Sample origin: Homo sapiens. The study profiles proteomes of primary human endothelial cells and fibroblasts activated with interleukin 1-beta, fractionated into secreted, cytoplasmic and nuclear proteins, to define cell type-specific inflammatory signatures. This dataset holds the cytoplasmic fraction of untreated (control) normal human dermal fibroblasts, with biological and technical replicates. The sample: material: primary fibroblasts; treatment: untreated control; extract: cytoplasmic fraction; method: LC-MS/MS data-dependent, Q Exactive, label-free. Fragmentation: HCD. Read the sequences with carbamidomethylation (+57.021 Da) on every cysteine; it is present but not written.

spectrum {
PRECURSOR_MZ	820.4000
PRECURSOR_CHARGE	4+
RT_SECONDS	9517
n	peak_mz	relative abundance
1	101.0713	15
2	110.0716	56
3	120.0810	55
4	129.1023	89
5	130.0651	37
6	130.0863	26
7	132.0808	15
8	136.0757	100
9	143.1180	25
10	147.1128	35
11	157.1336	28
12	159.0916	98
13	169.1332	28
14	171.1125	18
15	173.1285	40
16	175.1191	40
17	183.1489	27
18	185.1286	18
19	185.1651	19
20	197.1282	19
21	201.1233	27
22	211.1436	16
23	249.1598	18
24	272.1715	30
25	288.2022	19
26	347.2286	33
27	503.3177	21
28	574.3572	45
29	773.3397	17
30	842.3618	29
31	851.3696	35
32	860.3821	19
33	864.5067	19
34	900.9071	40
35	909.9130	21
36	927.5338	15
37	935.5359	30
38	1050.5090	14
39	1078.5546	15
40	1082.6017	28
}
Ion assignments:
147.1128 → y1 +K
347.2286 → y3 +SL
503.3177 → y5 +GV
574.3572 → y6 +A
1078.5546 → y11
211.1436 → b2 +PL
1050.5090 → b9
860.3821 → b16^2
909.9130 → b17^2 +V
129.1023 → y1-H2O
130.0863 → y1-NH3
851.3696 → b16-H2O^2
900.9071 → b17-H2O^2
183.1489 → a2
143.1180 → LG-CO internal
169.1332 → VP-CO internal
171.1125 → LG internal
173.1285 → LS-CO internal
197.1282 → VP internal
201.1233 → LS internal
110.0716 → Imm-H
159.0916 → Imm-W
Plausible peptides: {"PLSCHGWVLGEHGDSSVPVWSGM(ox)NVAGVSLK": "strong, 90%"}
Monoisotopic mass: 3277.5649 Da | Explained intensity: 58% | Species: Homo sapiens | Precursor neutral mass: 3277.571 Da | Order taken from the database: P1-L2, S3-L9, G10-S16, P18-W20, S21-V25, G27-V28, S29-L30